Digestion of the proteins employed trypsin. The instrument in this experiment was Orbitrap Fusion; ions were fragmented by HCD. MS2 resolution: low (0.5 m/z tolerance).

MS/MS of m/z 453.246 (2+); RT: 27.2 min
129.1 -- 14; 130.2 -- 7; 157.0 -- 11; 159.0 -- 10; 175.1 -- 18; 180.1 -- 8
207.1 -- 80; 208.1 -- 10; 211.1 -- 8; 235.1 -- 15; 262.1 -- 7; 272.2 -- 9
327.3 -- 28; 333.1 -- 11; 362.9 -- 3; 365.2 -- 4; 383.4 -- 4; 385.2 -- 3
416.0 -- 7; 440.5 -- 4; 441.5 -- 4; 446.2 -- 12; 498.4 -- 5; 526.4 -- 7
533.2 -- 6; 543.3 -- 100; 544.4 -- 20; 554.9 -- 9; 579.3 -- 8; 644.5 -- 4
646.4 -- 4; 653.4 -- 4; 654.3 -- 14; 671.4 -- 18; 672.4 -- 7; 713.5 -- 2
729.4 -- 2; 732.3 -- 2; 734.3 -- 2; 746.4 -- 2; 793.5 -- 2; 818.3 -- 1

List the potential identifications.
SFQPLASR [near certain, 99%]

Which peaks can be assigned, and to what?
157.0 is y1-H2O, 175.1 is y1, 207.1 is a2, 235.1 is b2, 262.1 is y2, 272.2 is y5²⁺, 327.3 is y6-H2O²⁺, 333.1 is y3, 446.2 is y4, 526.4 is y5-NH3, 543.3 is y5, 544.4 is y5 iso1, 644.5 is b6, 653.4 is y6-H2O, 654.3 is y6-NH3, 671.4 is y6, 672.4 is y6 iso1

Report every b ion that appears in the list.
b2 and b6.